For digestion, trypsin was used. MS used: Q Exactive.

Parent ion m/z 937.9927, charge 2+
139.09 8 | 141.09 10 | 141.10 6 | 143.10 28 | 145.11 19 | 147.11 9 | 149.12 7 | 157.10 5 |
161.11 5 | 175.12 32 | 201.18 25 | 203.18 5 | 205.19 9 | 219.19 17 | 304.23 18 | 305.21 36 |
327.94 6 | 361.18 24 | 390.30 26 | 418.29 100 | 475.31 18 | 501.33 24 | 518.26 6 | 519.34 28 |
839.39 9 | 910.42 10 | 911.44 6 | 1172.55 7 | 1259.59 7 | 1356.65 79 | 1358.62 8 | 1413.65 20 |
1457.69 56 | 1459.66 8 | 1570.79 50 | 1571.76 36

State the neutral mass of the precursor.
1873.971 Da, calculated as (m/z − 1.00728) × 2.

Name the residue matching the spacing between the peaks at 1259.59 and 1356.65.
Delta = 97.06; match: proline (P) (residue mass 97.05).

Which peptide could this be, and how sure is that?
- (itraq8)-ITPSYVAFTTEGER - 0.99

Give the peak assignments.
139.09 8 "?" | 141.09 10 "?" | 141.10 6 "?" | 143.10 28 "?" | 145.11 19 "?" | 147.11 9 "?" | 149.12 7 "?" | 157.10 5 "?" |
161.11 5 "?" | 175.12 32 "y(1)" | 201.18 25 "?" | 203.18 5 "?" | 205.19 9 "?" | 219.19 17 "?" | 304.23 18 "?" | 305.21 36 "?" |
327.94 6 "?" | 361.18 24 "y(3)" | 390.30 26 "a(1)" | 418.29 100 "b(1)" | 475.31 18 "?" | 501.33 24 "b(2)-H2O" | 518.26 6 "int PSYVA" | 519.34 28 "b(2)" |
839.39 9 "y(7)" | 910.42 10 "y(8)" | 911.44 6 "?" | 1172.55 7 "y(10)" | 1259.59 7 "y(11)" | 1356.65 79 "y(12)" | 1358.62 8 "?" | 1413.65 20 "?" |
1457.69 56 "y(13)" | 1459.66 8 "?" | 1570.79 50 "?" | 1571.76 36 "?"

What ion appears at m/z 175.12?
The annotation at m/z 175.12 is y(1), which stands for the last residue (R), charge 1+.

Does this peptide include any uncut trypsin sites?
None were missed.

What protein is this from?
Endoplasmic reticulum chaperone BIP (GRP78, B7U616), residues 59 to 72.